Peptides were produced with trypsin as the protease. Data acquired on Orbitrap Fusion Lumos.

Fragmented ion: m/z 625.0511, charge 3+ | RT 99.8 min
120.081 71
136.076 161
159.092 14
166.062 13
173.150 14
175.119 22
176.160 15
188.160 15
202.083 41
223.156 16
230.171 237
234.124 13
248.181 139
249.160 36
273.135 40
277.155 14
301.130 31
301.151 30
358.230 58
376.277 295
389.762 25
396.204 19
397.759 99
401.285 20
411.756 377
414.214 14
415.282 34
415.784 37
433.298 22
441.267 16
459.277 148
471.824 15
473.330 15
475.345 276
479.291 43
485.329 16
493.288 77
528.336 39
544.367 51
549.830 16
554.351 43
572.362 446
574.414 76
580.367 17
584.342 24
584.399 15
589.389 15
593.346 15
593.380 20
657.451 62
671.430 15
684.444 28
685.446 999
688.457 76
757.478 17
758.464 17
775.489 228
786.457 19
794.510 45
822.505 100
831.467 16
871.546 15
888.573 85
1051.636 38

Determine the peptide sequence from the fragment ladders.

The precursor m/z of 625.0511 at charge 3+ translates to a neutral mass of 1872.131 Da.

Series: y; read from: C-terminus; start: water plus a proton (19.018):
y1 376.277: +357.259 = K(+229.16)
y2 475.345: +99.068 = V
y3 574.414: +99.069 = V
y4 688.457: +114.043 = N
y5 775.489: +87.032 = S
y6 888.573: +113.084 = L/I
y7 1051.636: +163.063 = Y
Gap between the last y ion and the whole peptide (MH+): 821.50 = a gap, left open

The b series goes from the N-terminus, and its starting value is a proton (1.007):
b1 358.230: +357.223 = Q with the terminal +229.16
b2 459.277: +101.047 = T
b3 572.362: +113.085 = L/I
b4 685.446: +113.084 = L/I
b5 822.505: +137.059 = H

Answer: the peptide is (+229.16)-QTLLHYISNVVK(+229.16), with calculated mass 1872.124 Da. The masses do not tell L from I, so that choice is not read from the ladders.

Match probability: 0.99
Marked peaks:
376.277  y1
475.345  y2
574.414  y3
688.457  y4
775.489  y5
888.573  y6
1051.636  y7
758.464  y11^2
358.230  b1
459.277  b2
572.362  b3
685.446  b4
822.505  b5
411.756  b5^2
493.288  b6^2
549.830  b7^2
593.346  b8^2
671.430  y4-NH3
757.478  y5-H2O
871.546  y6-NH3
441.267  b2-H2O
554.351  b3-H2O
584.342  b8-H2O^2
544.367  a3
657.451  a4
794.510  a5
202.083  internal-SN
249.160  internal-YI-CO
273.135  internal-HY-CO
277.155  internal-YI
301.130  internal-HY
301.151  internal-SNV
414.214  internal-LHY
136.076  immonium Y
230.171  intact tag